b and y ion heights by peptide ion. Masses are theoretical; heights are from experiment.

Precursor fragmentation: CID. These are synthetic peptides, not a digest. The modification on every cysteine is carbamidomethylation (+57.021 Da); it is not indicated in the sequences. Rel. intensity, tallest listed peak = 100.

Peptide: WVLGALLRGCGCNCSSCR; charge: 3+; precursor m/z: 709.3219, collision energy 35
255.110 1 y4^2+
286.155 10 b2
335.126 1 y5^2+
335.150 1 y2
392.147 1 y6^2+
399.239 4 b3
422.182 1 y3
455.287 1 b8^2+
456.261 2 b4
472.163 1 y7^2+
509.214 2 y4
527.298 3 b5
563.813 3 b10^2+
580.689 2 y9^2+
592.324 2 b11^2+
609.199 7 y10^2+
640.382 5 b6
669.244 3 y5
672.339 4 b12^2+
687.250 7 y11^2+
729.361 1 b13^2+
743.792 9 y12^2+
753.466 2 b7
783.287 2 y6
800.334 11 y13^2+
809.376 1 b14^2+
835.853 13 y14^2+
852.892 1 b15^2+
864.363 32 y15^2+
896.408 1 b16^2+
909.567 2 b8
920.905 100 y16^2+
943.318 2 y7
966.588 1 b9
970.440 5 y17^2+
976.423 2 b17^2+
1000.339 2 y8
1126.619 1 b10
1160.370 1 y9
1217.391 1 y10

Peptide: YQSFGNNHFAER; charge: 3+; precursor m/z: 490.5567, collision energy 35
175.119 1 y1
188.103 1 y3^2+
261.637 1 y4^2+
292.129 28 b2
304.162 1 y2
330.167 1 y5^2+
375.199 1 y3
379.161 2 b3
387.188 1 y6^2+
444.210 1 y7^2+
472.720 7 y8^2+
474.702 1 b8^2+
522.267 2 y4
526.230 1 b4
546.255 11 y9^2+
583.251 1 b5
583.754 1 b10^2+
589.771 100 y10^2+
648.276 1 b11^2+
653.800 6 y11^2+
659.326 1 y5
697.294 1 b6
773.369 1 y6
811.337 1 b7
887.412 1 y7
944.433 1 y8
948.396 1 b8
1091.502 1 y9

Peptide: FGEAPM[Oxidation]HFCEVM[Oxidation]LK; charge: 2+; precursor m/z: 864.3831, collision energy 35
260.197 2 y2
334.140 6 b3
405.177 12 b4
407.232 12 y3
467.200 1 b8^2+
471.725 1 y7^2+
502.230 1 b5
506.301 17 y4
540.254 10 y8^2+
547.215 1 b9^2+
611.736 2 b10^2+
613.772 7 y9^2+
635.343 6 y5
649.265 5 b6
661.271 6 b11^2+
662.298 73 y10^2+
697.817 100 y11^2+
734.788 16 b12^2+
762.338 9 y12^2+
786.324 17 b7
790.849 8 y13^2+
791.330 18 b13^2+
795.374 26 y6
933.392 16 b8
942.442 29 y7
1079.501 29 y8
1093.423 6 b9
1222.466 19 b10
1226.537 4 y9
1321.534 20 b11
1323.589 40 y10
1394.627 2 y11
1468.569 7 b12
1523.669 1 y12
1580.691 1 y13
1581.653 4 b13

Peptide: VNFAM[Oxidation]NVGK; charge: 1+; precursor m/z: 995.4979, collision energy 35
303.203 3 y3
361.187 10 b3
417.246 26 y4
432.224 14 b4
564.281 21 y5
579.260 26 b5
635.318 16 y6
693.302 39 b6
782.387 32 y7
792.371 100 b7
849.392 14 b8
896.429 13 y8

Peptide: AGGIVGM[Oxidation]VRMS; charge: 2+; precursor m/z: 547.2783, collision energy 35
186.087 3 b3
237.090 7 y2
299.171 28 b4
320.151 1 y5^2+
348.662 1 y6^2+
393.191 21 y3
398.196 40 y7^2+
398.240 40 b5
429.237 15 b9^2+
454.738 3 y8^2+
455.261 6 b6
483.249 7 y9^2+
492.260 17 y4
494.757 69 b10^2+
511.760 4 y10^2+
602.297 8 b7
639.295 10 y5
696.317 100 y6
701.365 13 b8
795.385 84 y7
857.466 24 b9
908.469 1 y8
965.491 1 y9
988.507 2 b10
1022.512 1 y10

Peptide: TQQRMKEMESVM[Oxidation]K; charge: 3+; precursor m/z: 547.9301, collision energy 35
197.112 1 y3^2+
230.114 26 b2
257.640 4 b4^2+
294.148 14 y2
305.149 3 y5^2+
323.160 3 b5^2+
358.172 5 b3
370.669 4 y6^2+
387.208 21 b6^2+
393.217 9 y3
435.191 7 y7^2+
451.729 71 b7^2+
480.249 36 y4
499.238 19 y8^2+
514.273 34 b4
517.250 29 b8^2+
564.759 6 y9^2+
581.771 18 b9^2+
609.291 29 y5
625.287 11 b10^2+
645.314 28 b5
674.821 37 b11^2+
706.838 100 y11^2+
740.332 51 y6
770.868 8 y12^2+
773.409 28 b6
869.374 29 y7
902.451 6 b7
997.469 3 y8
1033.492 1 b8
1128.510 1 y9
1162.534 1 b9
1249.566 1 b10
1284.611 1 y10

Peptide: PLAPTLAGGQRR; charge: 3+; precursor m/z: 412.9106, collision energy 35
166.114 1 y2^2+
175.119 1 y1
211.144 10 b2
230.143 1 y3^2+
258.654 1 y4^2+
282.181 7 b3
287.164 1 y5^2+
322.683 1 y6^2+
331.220 1 y2
379.225 1 y7^2+
379.234 1 b4
429.749 1 y8^2+
459.279 1 y3
478.275 52 y9^2+
513.794 100 y10^2+
531.806 1 b11^2+
570.336 23 y11^2+
573.322 1 y5
593.366 1 b6
644.359 1 y6
664.403 1 b7
721.424 1 b8
757.443 1 y7
778.446 1 b9
858.490 1 y8
906.504 1 b10

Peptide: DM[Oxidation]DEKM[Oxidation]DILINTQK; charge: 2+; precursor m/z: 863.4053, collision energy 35
263.070 3 b2
275.171 2 y2
376.219 13 y3
378.097 8 b3
415.261 2 y7^2+
490.262 48 y4
505.694 1 b8^2+
507.139 13 b4
546.292 1 y9^2+
562.236 2 b9^2+
603.346 36 y5
610.339 12 y10^2+
618.778 4 b10^2+
635.234 5 b5
674.861 44 y11^2+
675.799 3 b11^2+
716.430 60 y6
726.323 5 b12^2+
732.374 20 y12^2+
782.270 8 b6
790.353 14 b13^2+
805.892 100 y13^2+
829.514 37 y7
897.296 20 b7
944.541 25 y8
1010.381 25 b8
1091.577 30 y9
1123.465 24 b9
1219.672 19 y10
1236.549 41 b10
1348.714 5 y11
1350.592 9 b11
1451.639 4 b12
1463.741 4 y12
1579.698 3 b13

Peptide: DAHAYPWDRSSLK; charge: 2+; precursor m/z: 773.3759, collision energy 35
260.197 3 y2
324.130 19 b3
328.145 7 b6^2+
347.229 3 y3
353.198 6 y6^2+
395.167 37 b4
421.185 1 b7^2+
434.261 6 y4
446.238 1 y7^2+
478.698 1 b8^2+
494.764 3 y8^2+
558.231 49 b5
576.296 2 y9^2+
590.362 30 y5
600.265 9 b10^2+
611.814 6 y10^2+
655.283 3 b6
680.344 24 y11^2+
700.323 17 b12^2+
705.389 7 y6
715.862 66 y12^2+
841.363 3 b7
891.468 2 y7
956.390 17 b8
988.521 100 y8
1112.491 2 b9
1151.584 36 y9
1199.523 2 b10
1222.621 20 y10
1286.555 4 b11
1399.639 6 b12

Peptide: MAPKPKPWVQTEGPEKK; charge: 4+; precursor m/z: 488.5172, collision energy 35
138.108 1 y2^2+
147.113 3 y1
167.773 1 y4^3+
203.085 23 b2
214.620 1 b4^2+
218.465 1 b6^3+
251.155 8 y4^2+
263.146 1 b5^2+
263.476 1 y7^3+
275.208 14 y2
279.666 64 y5^2+
300.138 1 b3
306.163 1 y8^3+
327.194 1 b6^2+
339.185 2 y9^3+
344.187 3 y6^2+
345.865 2 b9^3+
388.551 5 b10^3+
394.711 7 y7^2+
401.212 5 y10^3+
404.250 6 y3
433.563 46 y11^3+
458.740 7 y8^2+
465.248 13 b12^3+
468.760 15 b8^2+
476.261 37 y12^3+
484.255 1 b13^3+
501.303 16 y4
508.612 26 y13^3+
516.606 4 b14^3+
518.294 3 b9^2+
525.285 1 b5
551.310 10 y14^3+
558.325 64 y5
559.620 25 b15^3+
582.323 14 b10^2+
601.314 34 y10^2+
602.319 13 b16^3+
607.340 88 y16^3+
632.847 24 b11^2+
649.841 16 y11^2+
653.380 8 b6
687.367 8 y6
697.368 33 b12^2+
713.888 1 y12^2+
725.879 8 b13^2+
750.433 3 b7
762.414 100 y13^2+
774.406 3 b14^2+
788.415 7 y7
826.462 3 y14^2+
838.927 27 b15^2+
910.507 1 y16^2+
916.473 2 y8
936.512 1 b8
1015.542 1 y9
1035.581 1 b9
1163.639 1 b10
1201.621 1 y10
1264.687 1 b11
1298.674 1 y11